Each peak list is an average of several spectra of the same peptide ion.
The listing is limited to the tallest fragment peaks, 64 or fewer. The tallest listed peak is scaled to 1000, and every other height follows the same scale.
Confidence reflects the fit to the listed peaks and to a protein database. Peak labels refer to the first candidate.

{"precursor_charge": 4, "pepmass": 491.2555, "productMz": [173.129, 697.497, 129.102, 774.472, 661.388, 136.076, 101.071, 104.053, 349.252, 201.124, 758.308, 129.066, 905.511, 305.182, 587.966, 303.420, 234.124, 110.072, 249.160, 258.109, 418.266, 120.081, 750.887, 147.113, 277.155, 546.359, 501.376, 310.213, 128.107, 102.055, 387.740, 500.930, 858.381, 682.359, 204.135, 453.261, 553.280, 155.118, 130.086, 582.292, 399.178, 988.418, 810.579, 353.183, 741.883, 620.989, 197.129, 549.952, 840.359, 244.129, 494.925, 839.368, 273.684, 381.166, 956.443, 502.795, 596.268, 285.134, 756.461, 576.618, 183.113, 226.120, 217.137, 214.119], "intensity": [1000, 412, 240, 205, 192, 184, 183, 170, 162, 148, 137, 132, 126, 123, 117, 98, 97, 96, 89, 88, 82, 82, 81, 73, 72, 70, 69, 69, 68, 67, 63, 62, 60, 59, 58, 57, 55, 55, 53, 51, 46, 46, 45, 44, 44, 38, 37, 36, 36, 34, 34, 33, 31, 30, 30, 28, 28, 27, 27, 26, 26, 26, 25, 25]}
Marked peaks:
147.113  y1 +K
204.135  y2 +G
305.182  y3 +T
418.266  y4 +I
546.359  y5 +K
273.684  y5²⁺
661.388  y6 +D
774.472  y7 +L
387.740  y7²⁺
905.511  y8 +M
453.261  y8²⁺
502.795  y9²⁺ +V
682.359  y12²⁺ +TEE
750.887  y13²⁺ +H
500.930  y13³⁺
549.952  y14³⁺ +F
587.966  y15³⁺ +N
620.989  y16³⁺ +V
201.124  b2 +TV
553.280  b14³⁺
129.102  y1-H2O
130.086  y1-NH3
756.461  y7-H2O
741.883  y13-H2O²⁺
183.113  b2-H2O
173.129  a2
214.119  internal VN
244.129  internal DK
285.134  internal FH
399.178  internal NFH
102.055  imm(E)
104.053  imm(M)
110.072  imm(H)
120.081  imm(F)
Top candidate: TVNFHTEEVMLDKITGK [very high, 99%]
Matched intensity: 60%; Bonds covered: 14 of 16

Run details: The origin of the sample is Escherichia coli. The peptide ions were fragmented by HCD.